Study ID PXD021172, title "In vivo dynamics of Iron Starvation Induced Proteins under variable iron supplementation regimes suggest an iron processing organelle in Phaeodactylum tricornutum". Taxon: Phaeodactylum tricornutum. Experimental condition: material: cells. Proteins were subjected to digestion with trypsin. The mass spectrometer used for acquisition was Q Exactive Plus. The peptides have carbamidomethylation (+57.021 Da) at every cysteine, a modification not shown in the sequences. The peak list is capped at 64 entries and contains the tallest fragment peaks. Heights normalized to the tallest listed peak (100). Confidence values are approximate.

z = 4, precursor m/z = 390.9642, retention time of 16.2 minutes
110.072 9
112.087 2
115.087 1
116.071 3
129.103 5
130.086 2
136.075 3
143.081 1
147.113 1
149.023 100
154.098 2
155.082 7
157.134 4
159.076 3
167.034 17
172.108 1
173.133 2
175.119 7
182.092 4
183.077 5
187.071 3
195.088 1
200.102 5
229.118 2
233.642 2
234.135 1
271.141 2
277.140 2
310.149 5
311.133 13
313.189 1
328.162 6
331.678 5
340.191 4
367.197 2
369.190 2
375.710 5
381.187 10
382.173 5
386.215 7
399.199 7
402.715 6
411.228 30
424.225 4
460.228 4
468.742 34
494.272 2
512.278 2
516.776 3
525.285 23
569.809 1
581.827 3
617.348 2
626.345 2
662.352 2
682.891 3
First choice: QAQAIIDAAHRPNR, 99%
Modifications: none; Elemental formula: C65H109N25O20; Monoisotopic mass: 1559.8281 Da; Error: -0.2 ppm; Matched intensity: 58%; Precursor neutral mass: 1559.828 Da
Interpreted peaks:
mz,ion
110.072,immonium H
112.087,immonium R-NH3
115.087,int AA-CO
143.081,int AA
159.076,int DA-CO
172.108,a2
175.119,y1
182.092,b2-H2O
183.077,b2-NH3
187.071,int DA
200.102,b2
229.118,int ID
271.141,int AQA
310.149,b3-H2O
311.133,b3-NH3
313.189,int QAI
328.162,b3
331.678,y5-NH3++
340.191,y5++
367.197,y6-NH3++
369.190,y3-NH3
375.710,y6++
381.187,b4-H2O
382.173,b4-NH3
386.215,y3
399.199,b4
402.715,y7-NH3++
411.228,y7++
460.228,y8-NH3++
468.742,y8++
494.272,b5-H2O
512.278,b5
516.776,y9-NH3++
525.285,y9++
581.827,y10++
617.348,y11++
662.352,y5-NH3